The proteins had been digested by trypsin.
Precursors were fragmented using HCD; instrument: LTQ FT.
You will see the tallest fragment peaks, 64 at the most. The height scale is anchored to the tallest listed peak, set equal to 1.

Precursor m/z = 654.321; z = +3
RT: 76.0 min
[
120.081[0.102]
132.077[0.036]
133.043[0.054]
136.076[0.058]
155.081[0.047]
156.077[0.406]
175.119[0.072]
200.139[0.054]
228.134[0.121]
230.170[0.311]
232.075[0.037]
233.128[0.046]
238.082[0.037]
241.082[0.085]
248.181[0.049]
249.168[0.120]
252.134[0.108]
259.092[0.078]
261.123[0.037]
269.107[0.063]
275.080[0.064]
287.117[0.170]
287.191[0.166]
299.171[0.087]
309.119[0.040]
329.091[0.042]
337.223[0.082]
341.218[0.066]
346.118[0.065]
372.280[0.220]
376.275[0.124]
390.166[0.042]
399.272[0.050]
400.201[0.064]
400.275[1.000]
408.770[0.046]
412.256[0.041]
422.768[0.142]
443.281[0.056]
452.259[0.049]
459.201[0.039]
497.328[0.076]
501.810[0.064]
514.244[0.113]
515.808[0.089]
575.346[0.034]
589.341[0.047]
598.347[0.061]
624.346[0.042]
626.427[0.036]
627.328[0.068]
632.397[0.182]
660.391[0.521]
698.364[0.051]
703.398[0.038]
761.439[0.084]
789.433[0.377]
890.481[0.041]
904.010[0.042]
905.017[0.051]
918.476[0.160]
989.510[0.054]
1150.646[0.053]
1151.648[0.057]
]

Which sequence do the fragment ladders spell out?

The precursor ion (m/z 654.321, charge 3+) has a neutral mass of 1959.941 Da.

y ladder, starting at 19.018 for water plus a proton, read from the C-terminus:
y1 156.077: +137.059 = H
y2 287.117: +131.040 = M
y3 400.201: +113.084 = L/I
y4 514.244: +114.043 = N
y5 627.328: +113.084 = L/I
y6 698.364: +71.036 = A
Difference between MH+ and the last y ion: 1262.58 = a gap, not read here

Series: b; read from: N-terminus; start: a proton (1.007):
b1 287.191: +286.184 = G with the terminal +229.16
b2 400.275: +113.084 = L/I
b3 497.328: +97.053 = P
b4 660.391: +163.063 = Y
b5 789.433: +129.042 = E
b6 918.476: +129.043 = E
b7 989.510: +71.034 = A

From b 989.510, y 698.364 and the neutral mass: 274.08 = a gap that could be C(+57.02) + N

The steps fix (+229.16)-GLPYEEA<gap 274.08>ALNLMH, where a mass stands for residues that they leave open. I and L are not distinguished.

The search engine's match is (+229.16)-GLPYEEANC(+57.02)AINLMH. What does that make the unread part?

The gap of 274.08 is NC(+57.02), calculated 274.074.
Peptide mass: 1959.939 Da (calculated).

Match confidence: 0.99
Assigned peaks: imm C(cam) (133.043); imm Y (136.076); y(1) (156.077); int(IN-CO) (200.139); int(IN) (228.134); whole tag (230.170); int(C(+57.02)A) (232.075); int(PY-CO) (233.128); int(EE-H2O) (241.082); int(EE) (259.092); int(PY) (261.123); y(2)-H2O (269.107); int(NC(+57.02)) (275.080); y(2) (287.117); b(1) (287.191); int(AIN) (299.171); int(INL) (341.218); int(ANC(+57.02)) (346.118); a(2) (372.280); int(PYE) (390.166); y(3) (400.201); b(2) (400.275); int(AINL) (412.256); int(NC(+57.02)AI) (459.201); b(3) (497.328); y(4) (514.244); y(5) (627.328); a(4) (632.397); b(4) (660.391); y(6) (698.364); a(5) (761.439); b(5) (789.433); a(6) (890.481); b(6) (918.476); b(7) (989.510)